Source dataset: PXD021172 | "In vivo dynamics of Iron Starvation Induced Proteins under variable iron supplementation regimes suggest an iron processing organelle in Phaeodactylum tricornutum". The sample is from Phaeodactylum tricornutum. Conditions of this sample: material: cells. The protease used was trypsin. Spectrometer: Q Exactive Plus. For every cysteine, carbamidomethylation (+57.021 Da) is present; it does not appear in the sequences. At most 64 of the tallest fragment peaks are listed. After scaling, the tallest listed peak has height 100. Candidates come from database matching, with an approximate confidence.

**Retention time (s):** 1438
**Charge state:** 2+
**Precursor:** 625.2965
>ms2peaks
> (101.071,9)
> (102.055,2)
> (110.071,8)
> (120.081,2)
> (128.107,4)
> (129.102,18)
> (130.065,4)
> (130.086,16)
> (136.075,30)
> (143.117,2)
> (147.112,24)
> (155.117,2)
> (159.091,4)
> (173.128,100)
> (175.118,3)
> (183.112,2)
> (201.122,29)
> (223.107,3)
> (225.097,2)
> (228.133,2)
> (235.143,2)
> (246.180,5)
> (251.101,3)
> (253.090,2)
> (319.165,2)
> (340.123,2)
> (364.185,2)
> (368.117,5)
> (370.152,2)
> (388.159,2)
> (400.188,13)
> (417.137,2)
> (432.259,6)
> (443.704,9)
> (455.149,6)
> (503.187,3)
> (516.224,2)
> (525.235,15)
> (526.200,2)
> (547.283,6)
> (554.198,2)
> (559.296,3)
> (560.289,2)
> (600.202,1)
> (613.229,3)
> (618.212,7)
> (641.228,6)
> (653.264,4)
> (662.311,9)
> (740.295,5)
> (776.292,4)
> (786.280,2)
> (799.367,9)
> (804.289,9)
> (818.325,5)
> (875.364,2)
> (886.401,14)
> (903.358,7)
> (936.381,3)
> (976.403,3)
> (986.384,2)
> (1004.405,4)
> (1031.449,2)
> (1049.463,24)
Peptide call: TVYSHDDWVK, 0.99
Mods: none
Formula: C57H80N14O18
Theoretical neutral mass: 1248.5775 Da
Precursor mass error: +0.8 ppm
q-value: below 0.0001
Organism: Phaeodactylum tricornutum
Neutral mass: 1248.578 Da
Annotation:
a2 173.128
imm Y 136.075
b2 201.122
y1 147.112
y8 1049.463
y1-H2O 129.102
y1-NH3 130.086
y8^2+ 525.235
y7 886.401
y6^2+ 400.188
y6 799.367
y5 662.311
y7^2+ 443.704
imm H 110.071
y4 547.283
y3 432.259
internal SHDD 455.149
b7 818.325
internal HDD 368.117
y2 246.180
imm W 159.091
b8 1004.405
internal YS-CO 223.107
internal YS 251.101
internal YSHD 503.187
internal HDDW 554.198
internal SH 225.097
internal HD 253.090
internal DDW 417.137
internal SHD 340.123
internal YSH 388.159
y8-H2O 1031.449
b3 364.185
b2-H2O 183.112
internal YSH-H2O 370.152